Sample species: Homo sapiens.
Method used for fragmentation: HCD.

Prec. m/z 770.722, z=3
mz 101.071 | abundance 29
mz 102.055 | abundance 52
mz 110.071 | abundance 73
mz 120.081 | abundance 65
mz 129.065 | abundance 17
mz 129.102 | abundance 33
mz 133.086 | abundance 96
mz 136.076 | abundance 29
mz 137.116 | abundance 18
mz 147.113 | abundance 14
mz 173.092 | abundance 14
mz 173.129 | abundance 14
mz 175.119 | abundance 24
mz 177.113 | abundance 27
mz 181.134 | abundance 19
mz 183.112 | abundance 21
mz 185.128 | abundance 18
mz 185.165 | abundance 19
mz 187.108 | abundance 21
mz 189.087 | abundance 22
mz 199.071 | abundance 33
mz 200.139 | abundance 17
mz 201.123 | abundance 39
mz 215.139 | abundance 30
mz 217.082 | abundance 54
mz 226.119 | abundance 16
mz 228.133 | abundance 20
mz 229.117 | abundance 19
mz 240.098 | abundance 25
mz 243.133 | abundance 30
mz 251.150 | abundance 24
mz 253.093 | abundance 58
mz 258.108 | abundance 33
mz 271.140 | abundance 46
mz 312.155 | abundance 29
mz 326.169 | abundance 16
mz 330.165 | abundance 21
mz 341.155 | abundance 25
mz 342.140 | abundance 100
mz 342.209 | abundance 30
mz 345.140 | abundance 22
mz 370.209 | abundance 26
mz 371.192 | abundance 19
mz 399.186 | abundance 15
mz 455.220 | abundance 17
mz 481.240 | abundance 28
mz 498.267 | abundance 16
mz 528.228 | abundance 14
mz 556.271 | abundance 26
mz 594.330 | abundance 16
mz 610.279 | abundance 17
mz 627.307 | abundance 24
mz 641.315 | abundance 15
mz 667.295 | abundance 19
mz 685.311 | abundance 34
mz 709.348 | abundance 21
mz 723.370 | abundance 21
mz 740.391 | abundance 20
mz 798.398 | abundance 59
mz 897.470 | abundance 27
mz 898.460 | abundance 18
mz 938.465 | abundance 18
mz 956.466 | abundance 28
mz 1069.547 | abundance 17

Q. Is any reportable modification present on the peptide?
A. Negative.

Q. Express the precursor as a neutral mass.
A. Taking the proton mass 1.00728 off the m/z and then multiplying by 3 gives 2309.144 Da.

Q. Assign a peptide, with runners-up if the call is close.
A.
  VGNVQELSELSEQVLETLHDA, probability 99%

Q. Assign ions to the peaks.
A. 342.14 = y3 +HDA, 455.22 = y4 +L, 556.27 = y5 +T, 685.31 = y6 +E, 798.40 = y7 +L, 897.47 = y8 +V, 271.14 = b3 +VGN, 370.21 = b4 +V, 498.27 = b5 +Q, 627.31 = b6 +E, 740.39 = b7 +L, 956.47 = b9 +SE, 1069.55 = b10 +L, 481.24 = b5-NH3, 610.28 = b6-NH3, 723.37 = b7-NH3, 938.47 = b9-H2O, 129.10 = a2, 312.16 = internal ELS-H2O, 330.17 = internal ELS, 345.14 = internal SEQ, 371.19 = internal QEL, 101.07 = immonium Q, 102.06 = immonium E, 110.07 = immonium H

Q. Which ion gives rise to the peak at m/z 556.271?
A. The m/z 556.271 peak is y5, meaning the last 5 residues (TLHDA), charge 1+.

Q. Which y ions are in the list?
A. y3, y4, y5, y6, y7 and y8.

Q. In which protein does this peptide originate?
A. Collagen alpha-3(VI) chain (COL6A3, P12111), residues 1799 to 1819.

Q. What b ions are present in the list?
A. b3, b4, b5, b6, b7, b9 and b10.